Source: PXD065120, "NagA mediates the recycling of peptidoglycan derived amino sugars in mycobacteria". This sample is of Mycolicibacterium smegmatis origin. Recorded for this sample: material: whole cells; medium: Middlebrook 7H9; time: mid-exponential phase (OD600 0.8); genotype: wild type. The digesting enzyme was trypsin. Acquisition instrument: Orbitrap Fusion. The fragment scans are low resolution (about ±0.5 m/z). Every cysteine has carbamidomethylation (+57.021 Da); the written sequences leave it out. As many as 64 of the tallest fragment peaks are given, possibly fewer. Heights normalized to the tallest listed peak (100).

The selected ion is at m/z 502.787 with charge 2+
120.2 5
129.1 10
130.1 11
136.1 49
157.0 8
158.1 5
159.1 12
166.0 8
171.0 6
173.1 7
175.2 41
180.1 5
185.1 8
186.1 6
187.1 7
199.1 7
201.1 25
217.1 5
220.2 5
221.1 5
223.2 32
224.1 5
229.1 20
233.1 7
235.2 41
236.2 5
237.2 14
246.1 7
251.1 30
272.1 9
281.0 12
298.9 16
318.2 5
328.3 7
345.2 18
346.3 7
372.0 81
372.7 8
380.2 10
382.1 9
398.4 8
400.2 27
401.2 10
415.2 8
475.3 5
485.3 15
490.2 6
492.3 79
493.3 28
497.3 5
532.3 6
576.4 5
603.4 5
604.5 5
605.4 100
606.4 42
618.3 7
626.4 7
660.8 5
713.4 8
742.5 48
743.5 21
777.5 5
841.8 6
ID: YVHLFVAR
Confidence: near certain
PTMs: none
Molecular formula: C49H73N13O10
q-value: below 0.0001
Source protein: Pirin-like protein (MSMEI_0208, I7G2N8)
Position in protein: 183-190
Matched peaks:
120.2: imm. F
175.2: y1
229.1: y2-NH3
235.2: a2
246.1: y2
328.3: y3-NH3
345.2: y3
372.0: y6²⁺
380.2: b6²⁺
382.1: b3-H2O
400.2: b3
401.2: b3+i
475.3: y4-NH3
485.3: a4
492.3: y4
493.3: y4+i
605.4: y5
606.4: y5+i
742.5: y6
743.5: y6+i